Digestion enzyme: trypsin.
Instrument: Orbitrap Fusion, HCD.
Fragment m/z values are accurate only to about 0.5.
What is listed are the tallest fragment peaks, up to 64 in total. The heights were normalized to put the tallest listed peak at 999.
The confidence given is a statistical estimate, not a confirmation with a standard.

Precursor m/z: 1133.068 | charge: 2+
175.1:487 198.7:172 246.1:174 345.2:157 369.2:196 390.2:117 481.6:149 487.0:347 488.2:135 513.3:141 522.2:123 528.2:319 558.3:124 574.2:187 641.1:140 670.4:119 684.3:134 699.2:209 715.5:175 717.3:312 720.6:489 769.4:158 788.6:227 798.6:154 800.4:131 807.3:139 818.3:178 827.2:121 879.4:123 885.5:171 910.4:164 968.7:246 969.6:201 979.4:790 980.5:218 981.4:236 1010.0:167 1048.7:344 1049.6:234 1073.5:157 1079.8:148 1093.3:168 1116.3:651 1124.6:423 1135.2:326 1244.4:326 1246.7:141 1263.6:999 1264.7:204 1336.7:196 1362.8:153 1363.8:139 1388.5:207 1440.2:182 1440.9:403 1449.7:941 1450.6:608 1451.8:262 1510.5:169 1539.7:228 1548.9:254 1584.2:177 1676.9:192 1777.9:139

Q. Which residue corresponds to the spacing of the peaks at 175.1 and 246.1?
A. The distance between the peaks is 71.0, which fits the residue mass of alanine (A), 71.0.

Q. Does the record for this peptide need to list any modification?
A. No, none to report.

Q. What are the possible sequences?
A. TPSTTTQVSVSQSTANTSIQAR
Certainty: 99%

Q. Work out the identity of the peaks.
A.
mz,ion
175.1,y1
246.1,y2
574.2,y5
1048.7,y10
1263.6,y12
1449.7,y14
1548.9,y15
1676.9,y16
1777.9,y17
488.2,b5
717.3,b7
1246.7,y12-17
1073.5,y21-18^2+
369.2,b4-18
699.2,b7-18
885.5,b9-18
1049.6,y10 M+1
1264.7,y12 M+1
1450.6,y14 M+1

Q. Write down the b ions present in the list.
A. b5 and b7.

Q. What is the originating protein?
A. activating transcription factor 7-interacting protein 1 (atf7ip.L, A0A1L8GNC0), residues 688 to 709.

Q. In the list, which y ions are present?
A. y1, y2, y5, y10, y12, y14, y15, y16 and y17.